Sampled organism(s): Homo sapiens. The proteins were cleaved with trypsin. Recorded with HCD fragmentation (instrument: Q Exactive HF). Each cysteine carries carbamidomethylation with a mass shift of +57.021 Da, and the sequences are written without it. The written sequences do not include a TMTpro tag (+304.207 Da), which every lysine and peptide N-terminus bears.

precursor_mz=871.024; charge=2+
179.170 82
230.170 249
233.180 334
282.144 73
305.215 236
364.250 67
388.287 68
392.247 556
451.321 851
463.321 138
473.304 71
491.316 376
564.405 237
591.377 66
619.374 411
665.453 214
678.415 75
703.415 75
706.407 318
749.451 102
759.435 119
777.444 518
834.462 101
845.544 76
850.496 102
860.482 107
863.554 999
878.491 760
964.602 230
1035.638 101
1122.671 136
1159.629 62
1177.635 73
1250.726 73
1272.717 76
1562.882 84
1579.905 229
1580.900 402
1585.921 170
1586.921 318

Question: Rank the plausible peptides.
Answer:
#1 SVQSATPTTIK [0.99]

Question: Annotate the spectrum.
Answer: 863.554 [y5], 451.321 [y1], 878.491 [b6], 392.247 [b1], 777.444 [b5], 619.374 [b3], 491.316 [b2], 706.407 [b4], 564.405 [y2], 305.215 [cleaved tag], 964.602 [y6], 665.453 [y3], 463.321 [a2], 1122.671 [y8], 759.435 [b5-H2O], 860.482 [b6-H2O], 749.451 [a5], 850.496 [a6], 1035.638 [y7], 1272.717 [b10-H2O], 845.544 [y5-H2O], 678.415 [a4], 1250.726 [y9], 1177.635 [b9], 473.304 [b2-H2O], 364.250 [a1], 591.377 [a3], 1159.629 [b9-H2O]

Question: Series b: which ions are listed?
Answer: b1, b2, b3, b4, b5, b6 and b9.

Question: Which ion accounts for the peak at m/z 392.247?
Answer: The peak at m/z 392.247 belongs to b1, i.e. the first residue (S), charge 1+.